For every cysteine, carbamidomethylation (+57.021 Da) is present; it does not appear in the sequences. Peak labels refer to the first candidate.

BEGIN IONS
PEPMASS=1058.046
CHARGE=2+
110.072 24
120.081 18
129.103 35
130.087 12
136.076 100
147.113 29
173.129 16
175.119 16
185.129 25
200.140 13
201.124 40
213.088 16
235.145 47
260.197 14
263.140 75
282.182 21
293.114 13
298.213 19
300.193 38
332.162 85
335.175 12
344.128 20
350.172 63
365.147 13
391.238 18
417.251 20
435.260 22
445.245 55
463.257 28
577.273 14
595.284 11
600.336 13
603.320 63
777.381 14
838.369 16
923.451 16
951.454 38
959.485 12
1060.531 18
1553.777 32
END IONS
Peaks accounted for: 147.113 y1 +K, 260.197 y2 +L, 391.238 y3 +M, 603.320 y5 +PD, 959.485 y9, 1060.531 y10 +T, 1553.777 y15, 777.381 y15(2+), 263.140 b2 +YV, 350.172 b3 +S, 463.257 b4 +L, 129.103 y1-H2O, 130.087 y1-NH3, 332.162 b3-H2O, 445.245 b4-H2O, 235.145 a2, 435.260 a4, 173.129 internal SL-CO, 201.124 internal SL, 213.088 internal PD, 282.182 internal VSL-H2O, 300.193 internal VSL, 344.128 internal PDM, 595.284 internal PTSAHT, 110.072 imm H, 136.076 imm Y
Leading candidate: YVSLVPTSAHTGEGIPDMLK
Chance of being right: 99%
Mods: none
Theoretical neutral mass: 2114.0718 Da
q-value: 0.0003
From protein: Eukaryotic translation initiation factor 5B (NCU05270, Q7S829)

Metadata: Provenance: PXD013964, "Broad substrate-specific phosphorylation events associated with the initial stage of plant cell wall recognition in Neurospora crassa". Organism(s): Neurospora crassa. Experimental condition: strain: FGSC 2489; genotype: wild type; medium: Vogel's salts, pre-grown on 2% sucrose; treatment: D-xylose; dose: 2 mM; time: 2 minute. The proteins had been digested by trypsin. MS/MS acquired on Q Exactive.